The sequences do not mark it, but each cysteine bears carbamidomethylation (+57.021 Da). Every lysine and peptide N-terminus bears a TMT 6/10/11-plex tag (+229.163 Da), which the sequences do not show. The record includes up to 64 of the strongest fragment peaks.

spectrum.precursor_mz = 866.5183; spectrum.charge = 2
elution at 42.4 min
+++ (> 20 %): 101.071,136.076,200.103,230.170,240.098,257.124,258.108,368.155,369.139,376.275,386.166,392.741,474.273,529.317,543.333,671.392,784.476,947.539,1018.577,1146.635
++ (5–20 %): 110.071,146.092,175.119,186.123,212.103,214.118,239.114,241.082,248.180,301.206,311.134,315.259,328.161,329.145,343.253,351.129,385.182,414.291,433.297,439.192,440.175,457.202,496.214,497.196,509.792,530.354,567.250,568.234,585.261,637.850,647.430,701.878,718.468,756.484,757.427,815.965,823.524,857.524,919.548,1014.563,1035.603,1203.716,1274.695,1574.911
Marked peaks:
y1 376.275
y2 433.297
y4 647.430
y5 718.468
y10 1203.716
b1 301.206
b2 414.291
b3 529.317
b5 757.427
b8 1014.563
cleaved tag 230.170
Candidate sequences:
1. ALDVETGVATLGK, probability 90%
Modified residues: only the fixed ones; Elemental formula: C71[13C]8H136N16[15N]2O24; Share of listed intensity explained: 14%; Bonds covered: 8 of 12; Source protein: ATP-dependent 6-phosphofructokinase (DQK91_12980, A0A6P1ZFX2); Precursor neutral mass: 1731.022 Da

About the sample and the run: Sample from Oceanidesulfovibrio marinus. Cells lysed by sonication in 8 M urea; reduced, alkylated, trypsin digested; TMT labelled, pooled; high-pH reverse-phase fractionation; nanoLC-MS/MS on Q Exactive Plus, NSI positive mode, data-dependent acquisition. Sample conditions: run type: fraction series; strain: CS1; material: cells. Protein cleavage by trypsin. Mass spectrometer Q Exactive Plus, fragmentation HCD.